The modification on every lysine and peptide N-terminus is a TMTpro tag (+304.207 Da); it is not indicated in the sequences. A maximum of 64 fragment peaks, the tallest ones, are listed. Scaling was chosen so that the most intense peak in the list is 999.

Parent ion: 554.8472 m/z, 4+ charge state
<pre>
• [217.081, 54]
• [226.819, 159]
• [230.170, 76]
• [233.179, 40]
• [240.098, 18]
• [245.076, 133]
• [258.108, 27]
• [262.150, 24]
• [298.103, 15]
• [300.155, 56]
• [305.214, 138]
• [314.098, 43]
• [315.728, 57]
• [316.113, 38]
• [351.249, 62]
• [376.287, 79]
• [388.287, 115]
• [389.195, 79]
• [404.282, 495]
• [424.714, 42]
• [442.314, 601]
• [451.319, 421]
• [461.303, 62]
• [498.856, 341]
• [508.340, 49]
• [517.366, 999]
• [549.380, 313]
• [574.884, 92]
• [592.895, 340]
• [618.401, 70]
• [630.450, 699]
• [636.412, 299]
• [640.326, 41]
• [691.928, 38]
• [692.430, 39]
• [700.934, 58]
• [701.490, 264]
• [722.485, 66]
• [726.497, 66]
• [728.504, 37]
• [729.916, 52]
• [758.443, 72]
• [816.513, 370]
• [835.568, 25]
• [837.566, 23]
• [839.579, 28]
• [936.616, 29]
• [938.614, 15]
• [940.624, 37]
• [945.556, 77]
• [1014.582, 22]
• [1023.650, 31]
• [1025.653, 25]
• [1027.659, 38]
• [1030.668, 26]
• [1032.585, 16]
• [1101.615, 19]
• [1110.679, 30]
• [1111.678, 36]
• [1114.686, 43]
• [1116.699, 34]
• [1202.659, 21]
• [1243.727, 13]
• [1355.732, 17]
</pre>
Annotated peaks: 451.319 (y1 +K), 442.314 (y2++ +K), 498.856 (y3++ +I), 549.380 (y4++ +T), 592.895 (y5++ +S), 636.412 (y6++ +S), 700.934 (y7++ +E), 758.443 (y8++ +D), 404.282 (b1 +V), 517.366 (b2 +L), 630.450 (b3 +L), 701.490 (b4 +A), 816.513 (b5 +D), 945.556 (b6 +E), 1032.585 (b7 +S), 691.928 (y7-H2O++), 1014.582 (b7-H2O), 1101.615 (b8-H2O), 1202.659 (b9-H2O), 376.287 (a1), 217.081 (int(ES)), 245.076 (int(DE)), 298.103 (int(ADE-H2O)), 300.155 (int(LAD)), 316.113 (int(ADE)), 305.214 (tag ion), 692.430 (y7-H2O++ 13C)
Proposed peptides:
#1 VLLADESSTIKK (near certain)
Modified residues: only the fixed ones
Formula: C81[13C]21H177N17[15N]6O29
Explained intensity: 78%
Bond coverage: 11 of 11
Species: Bdellovibrio bacteriovorus
Neutral mass: 2215.360 Da

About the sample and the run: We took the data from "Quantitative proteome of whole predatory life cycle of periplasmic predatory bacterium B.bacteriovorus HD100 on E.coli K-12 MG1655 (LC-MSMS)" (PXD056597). Species: Bdellovibrio bacteriovorus HD100. Sample details: strain: HD100 and K-12 MG1655; material: cell pellet; genotype: wild type; medium: Ca/HEPES buffer. The protease here was trypsin. Analysis was carried out on Orbitrap Fusion Lumos.